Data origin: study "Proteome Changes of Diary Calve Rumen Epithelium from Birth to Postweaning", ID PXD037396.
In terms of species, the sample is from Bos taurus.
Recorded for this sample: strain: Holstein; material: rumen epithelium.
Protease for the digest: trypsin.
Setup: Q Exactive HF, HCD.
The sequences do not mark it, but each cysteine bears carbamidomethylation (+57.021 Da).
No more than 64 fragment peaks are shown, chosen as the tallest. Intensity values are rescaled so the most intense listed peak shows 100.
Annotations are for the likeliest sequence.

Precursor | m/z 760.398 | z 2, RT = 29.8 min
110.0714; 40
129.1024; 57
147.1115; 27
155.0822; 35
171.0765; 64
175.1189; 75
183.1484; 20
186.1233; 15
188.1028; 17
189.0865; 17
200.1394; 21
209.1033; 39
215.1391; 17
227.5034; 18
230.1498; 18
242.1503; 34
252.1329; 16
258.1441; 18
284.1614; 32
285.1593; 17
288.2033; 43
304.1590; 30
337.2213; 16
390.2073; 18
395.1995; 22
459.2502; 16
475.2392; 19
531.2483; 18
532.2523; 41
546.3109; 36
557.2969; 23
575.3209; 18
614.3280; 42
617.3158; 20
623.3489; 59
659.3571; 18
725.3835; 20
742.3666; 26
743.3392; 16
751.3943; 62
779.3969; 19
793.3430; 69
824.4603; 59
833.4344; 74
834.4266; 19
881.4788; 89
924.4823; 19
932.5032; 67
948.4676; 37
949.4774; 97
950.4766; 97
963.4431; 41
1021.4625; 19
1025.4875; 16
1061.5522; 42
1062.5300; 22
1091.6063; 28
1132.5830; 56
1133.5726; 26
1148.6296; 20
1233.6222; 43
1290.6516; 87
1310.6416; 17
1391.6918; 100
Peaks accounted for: y1 175.1189 | y2 304.1590 | y7 833.4344 | y8 932.5032 | y9 1061.5522 | y10 1132.5830 | y11 1233.6222 | y11^2+ 617.3158 | y12 1290.6516 | y13 1391.6918 | b2 230.1498 | b5 459.2502 | precursor-H2O^2+ 751.3943
Candidates, best first:
1. KTGTAEVSSILEER: almost certain
Mods: none
Calculated mass: 1518.7890 Da
Explained intensity: 30%
Bond coverage: 9 of 13
Protein match: ATP synthase F(1) complex subunit alpha, mitochondrial (ATP5F1A, P19483)
Taxon: Bos taurus
Precursor neutral mass: 1518.781 Da